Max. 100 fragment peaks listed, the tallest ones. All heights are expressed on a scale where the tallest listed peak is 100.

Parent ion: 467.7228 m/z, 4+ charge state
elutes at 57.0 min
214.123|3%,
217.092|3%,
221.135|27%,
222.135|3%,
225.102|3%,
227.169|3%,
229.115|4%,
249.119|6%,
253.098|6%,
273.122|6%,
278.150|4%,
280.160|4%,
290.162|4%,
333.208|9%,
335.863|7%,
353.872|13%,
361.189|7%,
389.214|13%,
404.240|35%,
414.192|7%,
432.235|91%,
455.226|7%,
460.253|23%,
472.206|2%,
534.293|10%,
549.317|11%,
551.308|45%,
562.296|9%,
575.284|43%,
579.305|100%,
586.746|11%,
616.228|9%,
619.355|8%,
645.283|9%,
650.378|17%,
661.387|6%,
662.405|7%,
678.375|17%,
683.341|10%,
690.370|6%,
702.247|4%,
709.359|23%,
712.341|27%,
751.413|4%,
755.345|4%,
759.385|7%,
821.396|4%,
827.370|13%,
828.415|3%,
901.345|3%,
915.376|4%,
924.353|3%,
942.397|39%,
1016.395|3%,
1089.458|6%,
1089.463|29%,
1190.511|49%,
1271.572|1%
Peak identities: y3 +VDR 389.214, y4 +A 460.253, y5 +D 575.284, y6 +H 712.341, y7 +D 827.370, y7^2 414.192, y8 +D 942.397, y9 +F 1089.458, y10 +T 1190.511, y11^2 +V 645.283, b4 432.235, b5 +F 579.305, b6 +V 678.375, y2-NH3 273.122, y10-H2O^2 586.746, y11-H2O 1271.572, a3 333.208, a4 404.240, a5 551.308, a6 650.378
First choice: RGFAFVTFDDHDAVDR (secure)
Chemical formula: C83H118N24O26 | Calculated monoisotopic mass: 1866.8649 Da | Share of listed intensity explained: 67% | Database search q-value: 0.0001 | Stretches of unproven order: R1-A4, V14-R16

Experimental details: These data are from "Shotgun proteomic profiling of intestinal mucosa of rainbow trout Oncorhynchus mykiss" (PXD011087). In terms of species, the sample is from Oncorhynchus mykiss. Sample details: material: posterior intestinal mucosa; treatment: mock exposure (sterile tryptic soya broth); time: 3 days post exposure; extract: FASP tryptic digest. The digesting enzyme was trypsin. MS instrument: TripleTOF 5600.